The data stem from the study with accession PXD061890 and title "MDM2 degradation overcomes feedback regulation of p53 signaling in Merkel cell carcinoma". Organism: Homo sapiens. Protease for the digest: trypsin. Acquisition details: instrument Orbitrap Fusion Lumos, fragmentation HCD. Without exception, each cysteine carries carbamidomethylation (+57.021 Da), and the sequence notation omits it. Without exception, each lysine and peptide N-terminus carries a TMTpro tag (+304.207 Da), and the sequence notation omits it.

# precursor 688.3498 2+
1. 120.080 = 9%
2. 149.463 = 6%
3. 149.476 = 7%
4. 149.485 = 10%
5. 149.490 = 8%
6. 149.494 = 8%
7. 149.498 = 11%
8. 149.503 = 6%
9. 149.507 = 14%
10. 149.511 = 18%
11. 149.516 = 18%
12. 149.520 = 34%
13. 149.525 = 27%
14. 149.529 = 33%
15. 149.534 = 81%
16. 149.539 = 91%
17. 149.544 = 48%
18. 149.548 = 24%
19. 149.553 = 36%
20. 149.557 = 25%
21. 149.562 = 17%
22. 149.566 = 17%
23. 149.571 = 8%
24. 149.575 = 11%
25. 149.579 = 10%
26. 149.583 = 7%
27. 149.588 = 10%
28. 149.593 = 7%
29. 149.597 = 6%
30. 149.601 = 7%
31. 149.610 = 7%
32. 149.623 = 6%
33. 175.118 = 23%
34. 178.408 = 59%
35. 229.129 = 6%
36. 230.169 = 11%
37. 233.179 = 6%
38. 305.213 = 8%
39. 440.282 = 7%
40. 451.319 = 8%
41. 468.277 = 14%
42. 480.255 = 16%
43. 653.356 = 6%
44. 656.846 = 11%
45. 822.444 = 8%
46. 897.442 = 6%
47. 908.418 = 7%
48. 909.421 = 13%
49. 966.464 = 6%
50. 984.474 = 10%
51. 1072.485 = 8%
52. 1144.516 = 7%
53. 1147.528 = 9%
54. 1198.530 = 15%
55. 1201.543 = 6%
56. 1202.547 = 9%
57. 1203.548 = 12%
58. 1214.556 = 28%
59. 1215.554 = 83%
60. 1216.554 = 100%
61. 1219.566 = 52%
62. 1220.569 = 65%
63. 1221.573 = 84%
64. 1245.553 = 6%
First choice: YGQNESFAR
Est. probability: 0.90
Theoretical neutral mass: 1374.6853 Da
Explained intensity: 7%
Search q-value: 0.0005
From protein: Dual specificity protein kinase TTK (TTK, P33981)
Protein positions: 103-111
Measured neutral mass: 1374.685 Da
Assigned peaks:
y1 175.118
y4 480.255
y8 908.418
b1 468.277
b3 653.356
y2-NH3 229.129
a1 440.282
F immonium 120.080
cleaved tag 305.213